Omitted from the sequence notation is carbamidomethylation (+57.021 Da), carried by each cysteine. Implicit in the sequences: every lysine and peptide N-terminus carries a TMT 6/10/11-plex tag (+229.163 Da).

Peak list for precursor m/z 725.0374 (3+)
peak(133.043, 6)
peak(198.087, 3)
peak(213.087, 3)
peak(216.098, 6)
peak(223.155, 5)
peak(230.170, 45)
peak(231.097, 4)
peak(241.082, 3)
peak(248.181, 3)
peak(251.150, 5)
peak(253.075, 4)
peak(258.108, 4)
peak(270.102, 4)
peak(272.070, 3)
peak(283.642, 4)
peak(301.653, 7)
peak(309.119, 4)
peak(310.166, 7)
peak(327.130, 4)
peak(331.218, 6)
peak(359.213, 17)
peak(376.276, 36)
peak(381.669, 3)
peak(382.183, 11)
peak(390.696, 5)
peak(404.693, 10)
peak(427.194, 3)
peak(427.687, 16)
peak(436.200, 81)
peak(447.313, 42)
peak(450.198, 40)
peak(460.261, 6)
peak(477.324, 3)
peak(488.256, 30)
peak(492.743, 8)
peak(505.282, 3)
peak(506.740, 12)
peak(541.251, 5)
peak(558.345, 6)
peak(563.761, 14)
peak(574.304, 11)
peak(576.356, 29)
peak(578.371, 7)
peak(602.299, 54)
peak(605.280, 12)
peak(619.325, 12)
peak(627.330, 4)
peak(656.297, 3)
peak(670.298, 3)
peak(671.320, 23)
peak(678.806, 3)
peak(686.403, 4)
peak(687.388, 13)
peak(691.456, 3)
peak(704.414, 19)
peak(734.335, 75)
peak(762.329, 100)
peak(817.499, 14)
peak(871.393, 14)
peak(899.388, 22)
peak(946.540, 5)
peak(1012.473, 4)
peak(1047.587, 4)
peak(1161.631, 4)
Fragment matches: y1 376.276, y2 447.313, y3 576.356, y4 704.414, y5 817.499, y6 946.540, y7 1047.587, y8 1161.631, b1 359.213, b2 488.256, b3 602.299, b4 762.329, b5 899.388, b5^2 450.198, b6 1012.473, b6^2 506.740, b7^2 563.761, b9^2 678.806, y3-H2O 558.345, y4-H2O 686.403, y4-NH3 687.388, b8-H2O^2 605.280, b9-NH3^2 670.298, a1 331.218, a2 460.261, a3 574.304, a4 734.335, a5 871.393, int. NT-H2O 198.087, int. TE-H2O 213.087, int. NT 216.098, int. HL-CO 223.155, int. TE 231.097, int. HL 251.150, int. QE 258.108, Imm-C(cam) 133.043, tag ion 230.170
Top candidate: EENCHLNTELQEAK (prob. 99%)
Mods: only the fixed ones | Monoisotopic mass: 2172.0887 Da | Error: +0.8 ppm | Intensity explained: 74% | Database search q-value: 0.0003 | Protein: Calcium-binding and coiled-coil domain-containing protein 1 (Calcoco1, Q66HR5) | Location: 291-304 | Observed mass: 2172.090 Da | Order not fixed by the main ion series: none

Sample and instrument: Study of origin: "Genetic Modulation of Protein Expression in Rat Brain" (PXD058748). The sample comes from Rattus norvegicus. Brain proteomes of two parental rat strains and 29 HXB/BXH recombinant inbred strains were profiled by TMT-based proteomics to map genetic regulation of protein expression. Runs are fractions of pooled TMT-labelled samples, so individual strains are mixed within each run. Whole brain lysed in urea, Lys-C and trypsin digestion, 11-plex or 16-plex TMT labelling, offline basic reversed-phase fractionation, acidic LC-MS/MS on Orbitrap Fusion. The sample: material: whole brain. Protease: trypsin. Acquisition details: instrument Orbitrap Fusion, fragmentation HCD.